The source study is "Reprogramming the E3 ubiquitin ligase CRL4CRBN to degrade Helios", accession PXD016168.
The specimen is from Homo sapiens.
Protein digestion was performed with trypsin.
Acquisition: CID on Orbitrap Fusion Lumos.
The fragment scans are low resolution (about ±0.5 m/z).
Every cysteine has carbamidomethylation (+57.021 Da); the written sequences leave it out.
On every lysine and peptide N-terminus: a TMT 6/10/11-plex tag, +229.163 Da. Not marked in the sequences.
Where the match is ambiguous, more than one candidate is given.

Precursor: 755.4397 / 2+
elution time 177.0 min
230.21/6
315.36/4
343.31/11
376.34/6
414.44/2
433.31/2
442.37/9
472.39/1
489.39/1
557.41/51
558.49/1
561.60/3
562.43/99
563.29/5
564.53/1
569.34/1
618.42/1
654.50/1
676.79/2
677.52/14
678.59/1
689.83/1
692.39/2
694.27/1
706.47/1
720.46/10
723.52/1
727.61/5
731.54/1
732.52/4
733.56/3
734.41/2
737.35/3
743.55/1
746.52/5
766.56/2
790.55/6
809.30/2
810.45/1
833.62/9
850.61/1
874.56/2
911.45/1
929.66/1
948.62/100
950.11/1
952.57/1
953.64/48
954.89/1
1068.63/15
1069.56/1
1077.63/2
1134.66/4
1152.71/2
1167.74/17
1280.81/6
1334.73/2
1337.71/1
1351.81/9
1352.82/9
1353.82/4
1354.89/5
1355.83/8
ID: LVDYIDWK - 99%
Modifications: only the fixed ones
Calculated monoisotopic mass: 1508.8645 Da
Precursor error: +0.3 ppm
Explained intensity: 80%
Bond coverage: 7 of 7
From protein: Methionine synthase (MTR, Q99707)
Protein positions: 969-976
Taxon: Homo sapiens
Observed mass: 1508.865 Da
Order taken from the database: none
Interpreted peaks: 948.62 b6 | 562.43 y2 | 557.41 b3 | 953.64 y5 | 1167.74 y7 | 1068.63 y6 | 677.52 y3 | 343.31 b1 | 720.46 b4 | 442.37 b2 | 833.62 b5 | 376.34 y1 | 790.55 y4 | 563.29 y2 isotope | 746.52 parent-H2O++ | 315.36 a1 | 1134.66 b7 | 414.44 a2 | 678.59 y3 isotope | 1069.56 y6 isotope | 558.49 b3 isotope